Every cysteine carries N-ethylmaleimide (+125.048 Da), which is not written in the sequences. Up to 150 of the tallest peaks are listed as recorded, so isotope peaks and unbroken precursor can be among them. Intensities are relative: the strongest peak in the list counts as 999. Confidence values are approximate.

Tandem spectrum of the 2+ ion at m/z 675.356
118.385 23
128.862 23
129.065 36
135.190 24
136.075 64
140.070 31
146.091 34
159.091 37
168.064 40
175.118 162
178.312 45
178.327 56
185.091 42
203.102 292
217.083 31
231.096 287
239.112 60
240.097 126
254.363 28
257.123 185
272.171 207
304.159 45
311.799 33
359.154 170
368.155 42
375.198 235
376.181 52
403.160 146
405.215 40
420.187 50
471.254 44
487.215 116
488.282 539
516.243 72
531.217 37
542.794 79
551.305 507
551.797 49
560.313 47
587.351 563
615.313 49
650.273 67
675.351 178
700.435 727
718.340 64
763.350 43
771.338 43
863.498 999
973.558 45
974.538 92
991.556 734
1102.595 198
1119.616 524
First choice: TEQQYLVLAER
Posterior probability: 0.99
Formula: C59H96N16O20; Theoretical neutral mass: 1348.6987 Da; Matched intensity: 83%; Precursor neutral mass: 1348.697 Da; Order taken from the database: T1-E2
Peak labels: y7 = 863.498 | y8 = 991.556 | y6 = 700.435 | y5 = 587.351 | y4 = 488.282 | y9 = 1119.616 | y9-H2O²⁺ = 551.305 | a2 = 203.102 | b2 = 231.096 | y3 = 375.198 | y9-NH3 = 1102.595 | int(QQ) = 257.123 | p²⁺ = 675.351 | b3 = 359.154 | y1 = 175.118 | b4 = 487.215 | y8-NH3 = 974.538 | b5 = 650.273 | Imm-Y = 136.075 | int(QQY) = 420.187 | y9-NH3²⁺ = 551.797 | y9²⁺ = 560.313 | y2 = 304.159 | y8-H2O = 973.558 | y4-NH3 = 471.254 | b6 = 763.350 | int(QYL) = 405.215

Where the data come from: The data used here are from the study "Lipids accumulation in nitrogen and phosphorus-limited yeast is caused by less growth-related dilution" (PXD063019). Species listed for the study: Yarrowia lipolytica and Rhodotorula toruloides. Sample details: strain: IFO0880; material: cells; method: label-free data-dependent acquisition, Orbitrap Fusion Lumos. The peptides result from digestion with trypsin. Fragmentation = HCD.